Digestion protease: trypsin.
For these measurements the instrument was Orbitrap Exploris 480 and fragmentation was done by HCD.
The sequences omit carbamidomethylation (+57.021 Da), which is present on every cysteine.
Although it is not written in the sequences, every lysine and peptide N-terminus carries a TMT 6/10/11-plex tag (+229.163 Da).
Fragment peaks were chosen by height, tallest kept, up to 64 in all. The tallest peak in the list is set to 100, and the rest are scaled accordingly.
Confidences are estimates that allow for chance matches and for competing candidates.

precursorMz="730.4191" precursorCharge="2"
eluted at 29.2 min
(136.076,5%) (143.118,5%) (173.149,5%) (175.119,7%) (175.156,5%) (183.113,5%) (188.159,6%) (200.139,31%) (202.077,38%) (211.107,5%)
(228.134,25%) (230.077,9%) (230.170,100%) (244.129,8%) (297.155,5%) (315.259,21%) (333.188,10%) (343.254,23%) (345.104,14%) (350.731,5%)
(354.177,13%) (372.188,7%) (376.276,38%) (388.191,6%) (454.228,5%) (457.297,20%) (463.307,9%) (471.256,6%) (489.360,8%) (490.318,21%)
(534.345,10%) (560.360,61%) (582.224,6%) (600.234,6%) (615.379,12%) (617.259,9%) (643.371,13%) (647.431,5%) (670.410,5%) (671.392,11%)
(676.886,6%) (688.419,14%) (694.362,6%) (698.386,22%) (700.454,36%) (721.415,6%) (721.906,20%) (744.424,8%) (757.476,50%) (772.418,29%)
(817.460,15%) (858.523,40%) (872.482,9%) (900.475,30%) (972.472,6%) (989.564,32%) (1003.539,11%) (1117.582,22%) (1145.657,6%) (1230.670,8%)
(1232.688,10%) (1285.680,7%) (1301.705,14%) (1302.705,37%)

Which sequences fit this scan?
#1 INWEQPSK [99%]

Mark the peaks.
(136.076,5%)[n/a] (143.118,5%)[n/a] (173.149,5%)[n/a] (175.119,7%)[n/a] (175.156,5%)[n/a] (183.113,5%)[n/a] (188.159,6%)[n/a] (200.139,31%)[n/a] (202.077,38%)[n/a] (211.107,5%)[n/a]
(228.134,25%)[n/a] (230.077,9%)[n/a] (230.170,100%)[cleaved tag] (244.129,8%)[n/a] (297.155,5%)[n/a] (315.259,21%)[a1] (333.188,10%)[n/a] (343.254,23%)[b1] (345.104,14%)[n/a] (350.731,5%)[n/a]
(354.177,13%)[n/a] (372.188,7%)[n/a] (376.276,38%)[y1] (388.191,6%)[n/a] (454.228,5%)[n/a] (457.297,20%)[b2] (463.307,9%)[y2] (471.256,6%)[n/a] (489.360,8%)[n/a] (490.318,21%)[n/a]
(534.345,10%)[n/a] (560.360,61%)[y3] (582.224,6%)[n/a] (600.234,6%)[n/a] (615.379,12%)[a3] (617.259,9%)[n/a] (643.371,13%)[b3] (647.431,5%)[n/a] (670.410,5%)[y4-H2O] (671.392,11%)[y4-NH3]
(676.886,6%)[n/a] (688.419,14%)[y4] (694.362,6%)[n/a] (698.386,22%)[n/a] (700.454,36%)[n/a] (721.415,6%)[p-H2O^2] (721.906,20%)[p-NH3^2] (744.424,8%)[a4] (757.476,50%)[n/a] (772.418,29%)[b4]
(817.460,15%)[y5] (858.523,40%)[n/a] (872.482,9%)[a5] (900.475,30%)[b5] (972.472,6%)[n/a] (989.564,32%)[n/a] (1003.539,11%)[y6] (1117.582,22%)[y7] (1145.657,6%)[n/a] (1230.670,8%)[n/a]
(1232.688,10%)[n/a] (1285.680,7%)[n/a] (1301.705,14%)[n/a] (1302.705,37%)[n/a]